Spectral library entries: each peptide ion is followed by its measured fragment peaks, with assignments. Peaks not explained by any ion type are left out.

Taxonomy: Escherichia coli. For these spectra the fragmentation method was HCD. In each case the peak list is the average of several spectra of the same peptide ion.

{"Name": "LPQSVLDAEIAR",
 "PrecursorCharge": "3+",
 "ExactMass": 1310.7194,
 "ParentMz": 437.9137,
 "peaks": [[359.240, 999, "y3"], [175.119, 927, "y1"], [246.156, 570, "y2"], [488.283, 538, "y4"], [674.348, 409, "y6"], [559.320, 402, "y5"], [226.119, 334, "int. PQ"], [507.294, 327, "b5-H2O"], [525.305, 249, "b5"], [158.093, 215, "y1-NH3"], [497.309, 194, "a5"], [295.140, 172, "int. PQS-H2O"], [753.414, 171, "b7"], [408.225, 167, "b4-H2O"], [229.129, 163, "y2-NH3"], [183.149, 160, "a2"], [470.273, 153, "y4-H2O"], [159.077, 147, "int. DA-CO"], [313.151, 145, "int. PQS"], [426.235, 145, "b4"], [211.144, 138, "b2"], [173.092, 135, "int. AE-CO"], [412.219, 119, "int. PQSV"], [201.087, 104, "int. AE"], [187.072, 102, "int. DA"], [640.326, 89, "int. PQSVLD"], [316.113, 79, "int. DAE"], [187.107, 75, "int. SV"], [157.134, 75, "int. IA-CO"], [339.202, 72, "b3"], [656.335, 69, "y6-H2O"], [185.128, 68, "int. IA"], [159.112, 35, "int. SV-CO"]]}
Confidence: 99%